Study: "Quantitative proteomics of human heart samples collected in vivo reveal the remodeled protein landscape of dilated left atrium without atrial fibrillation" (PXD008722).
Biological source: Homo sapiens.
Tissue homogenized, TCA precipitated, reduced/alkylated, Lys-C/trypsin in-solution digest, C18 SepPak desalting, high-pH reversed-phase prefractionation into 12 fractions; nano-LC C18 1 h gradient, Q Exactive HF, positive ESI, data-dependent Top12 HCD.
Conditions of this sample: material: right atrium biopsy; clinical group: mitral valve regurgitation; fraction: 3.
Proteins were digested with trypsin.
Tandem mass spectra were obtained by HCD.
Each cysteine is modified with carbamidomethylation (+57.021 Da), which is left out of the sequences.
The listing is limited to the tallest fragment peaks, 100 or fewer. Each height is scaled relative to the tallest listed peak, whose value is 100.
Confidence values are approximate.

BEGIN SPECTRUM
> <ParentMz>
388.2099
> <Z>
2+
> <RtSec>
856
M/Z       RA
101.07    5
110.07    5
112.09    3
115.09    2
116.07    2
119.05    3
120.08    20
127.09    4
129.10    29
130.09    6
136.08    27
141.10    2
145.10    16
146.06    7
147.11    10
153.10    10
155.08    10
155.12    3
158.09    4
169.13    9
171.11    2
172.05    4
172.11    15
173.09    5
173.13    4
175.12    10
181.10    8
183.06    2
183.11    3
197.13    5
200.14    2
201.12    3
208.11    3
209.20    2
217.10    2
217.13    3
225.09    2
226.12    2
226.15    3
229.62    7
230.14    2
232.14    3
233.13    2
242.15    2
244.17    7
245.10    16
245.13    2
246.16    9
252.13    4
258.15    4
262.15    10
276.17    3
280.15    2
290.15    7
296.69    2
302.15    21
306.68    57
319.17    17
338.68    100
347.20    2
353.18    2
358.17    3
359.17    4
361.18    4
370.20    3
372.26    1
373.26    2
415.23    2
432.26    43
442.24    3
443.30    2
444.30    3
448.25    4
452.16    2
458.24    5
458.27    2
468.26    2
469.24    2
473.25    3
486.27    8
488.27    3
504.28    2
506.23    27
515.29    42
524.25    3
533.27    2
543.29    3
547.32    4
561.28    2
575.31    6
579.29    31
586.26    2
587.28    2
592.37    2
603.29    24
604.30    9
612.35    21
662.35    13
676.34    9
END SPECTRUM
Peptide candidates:
* VPM(ox)ISGR: 99%
Monoisotopic mass: 774.4058 Da
Explained intensity: 46%
Bond coverage: 6 of 6
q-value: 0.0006
From protein: Thymidine phosphorylase (TYMP, P19971)
Fragment annotation: imm(R-NH3) (112.09), y(1)-NH3 (158.09), a(2) (169.13), y(1) (175.12), b(2) (197.13), y(2) (232.14), y(5)-CH4SO^2 (258.15), y(5)^2 (290.15), y(3)-NH3 (302.15), y(6)-CH4SO^2 (306.68), y(3) (319.17), y(6)^2 (338.68), y(4)-NH3 (415.23), y(4) (432.26), y(5)-CH4SO (515.29), y(5)-H2O (561.28), y(5) (579.29), y(6)-CH4SO (612.35), y(6) (676.34)